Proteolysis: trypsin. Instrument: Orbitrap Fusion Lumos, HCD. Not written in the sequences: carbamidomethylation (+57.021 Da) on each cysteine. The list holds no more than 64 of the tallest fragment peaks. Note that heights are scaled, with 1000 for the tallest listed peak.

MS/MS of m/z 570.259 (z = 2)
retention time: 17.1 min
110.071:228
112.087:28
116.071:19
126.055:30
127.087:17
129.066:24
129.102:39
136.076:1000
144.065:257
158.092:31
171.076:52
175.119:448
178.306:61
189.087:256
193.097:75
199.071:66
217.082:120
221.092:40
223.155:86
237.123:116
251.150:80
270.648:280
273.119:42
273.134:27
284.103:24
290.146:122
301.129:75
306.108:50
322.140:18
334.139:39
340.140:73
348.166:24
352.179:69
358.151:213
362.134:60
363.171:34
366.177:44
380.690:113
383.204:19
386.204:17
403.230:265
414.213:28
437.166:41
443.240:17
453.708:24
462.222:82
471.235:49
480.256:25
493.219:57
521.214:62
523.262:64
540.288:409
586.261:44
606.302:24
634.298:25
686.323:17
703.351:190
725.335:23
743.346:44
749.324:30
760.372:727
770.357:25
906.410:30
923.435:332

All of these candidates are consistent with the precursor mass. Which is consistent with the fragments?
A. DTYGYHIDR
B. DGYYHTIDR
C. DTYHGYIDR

Candidate A: DTYGYHIDR. Tally of matched b and y ions: 13 for A, 3 for B and 8 for C.

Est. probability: 0.99
Peak identities:
m/z 136.076: Imm-Y
m/z 760.372: y6
m/z 175.119: y1
m/z 540.288: y4
m/z 923.435: y7
m/z 270.648: y4^2+
m/z 403.230: y3
m/z 189.087: a2
m/z 110.071: Imm-H
m/z 358.151: internal GYH
m/z 703.351: y5
m/z 290.146: y2
m/z 217.082: b2
m/z 380.690: y6^2+
m/z 223.155: internal HI-CO
m/z 462.222: y7^2+
m/z 251.150: internal HI
m/z 193.097: internal YG-CO
m/z 301.129: internal YH
m/z 352.179: y5^2+
m/z 199.071: b2-H2O
m/z 523.262: y4-NH3
m/z 521.214: internal YGYH
m/z 362.134: b3-H2O
m/z 471.235: internal GYHI
m/z 743.346: y6-NH3
m/z 366.177: internal HID
m/z 273.119: y2-NH3
m/z 437.166: b4
m/z 221.092: internal YG
m/z 158.092: y1-NH3
m/z 906.410: y7-NH3
m/z 112.087: Imm-R-NH3
m/z 414.213: internal YHI
m/z 273.134: internal YH-CO
m/z 453.708: y7-NH3^2+
m/z 322.140: internal TYG
m/z 386.204: y3-NH3
m/z 686.323: y5-NH3